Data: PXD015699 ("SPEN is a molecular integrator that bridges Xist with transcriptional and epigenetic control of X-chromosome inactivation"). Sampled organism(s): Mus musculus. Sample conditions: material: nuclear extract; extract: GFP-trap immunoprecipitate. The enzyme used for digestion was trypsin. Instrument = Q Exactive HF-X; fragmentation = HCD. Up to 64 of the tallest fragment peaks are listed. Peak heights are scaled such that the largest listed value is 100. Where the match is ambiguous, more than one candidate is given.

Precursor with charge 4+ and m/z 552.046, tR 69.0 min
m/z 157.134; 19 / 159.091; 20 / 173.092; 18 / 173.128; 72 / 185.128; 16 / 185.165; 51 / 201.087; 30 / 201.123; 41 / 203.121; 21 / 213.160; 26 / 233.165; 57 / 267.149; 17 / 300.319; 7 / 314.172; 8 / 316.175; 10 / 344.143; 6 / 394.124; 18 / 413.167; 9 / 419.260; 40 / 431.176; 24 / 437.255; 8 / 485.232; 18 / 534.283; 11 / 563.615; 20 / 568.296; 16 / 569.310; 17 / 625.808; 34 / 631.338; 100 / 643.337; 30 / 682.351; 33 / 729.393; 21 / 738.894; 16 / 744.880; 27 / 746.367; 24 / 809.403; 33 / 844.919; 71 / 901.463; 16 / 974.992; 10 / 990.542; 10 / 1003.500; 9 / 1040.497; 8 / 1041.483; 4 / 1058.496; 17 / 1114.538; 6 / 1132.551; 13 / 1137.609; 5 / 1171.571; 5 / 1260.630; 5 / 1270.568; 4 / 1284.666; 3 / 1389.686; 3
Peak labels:
m/z 437.255: y3
m/z 568.296: y9^2+
m/z 625.808: y10^2+
m/z 682.351: y11^2+
m/z 738.894: y12^2+
m/z 534.283: y18^4+
m/z 729.393: b7
Leading candidate: ARDVTSVLIDLERQGDVYR
Match confidence: highly likely
Molecular formula: C94H157N29O32
Calculated mass: 2204.1549 Da
Backbone bonds with an ion: 6 of 18
Observed mass: 2204.155 Da
Stretches of unproven order: R2-V7, L11-D16, V17-R19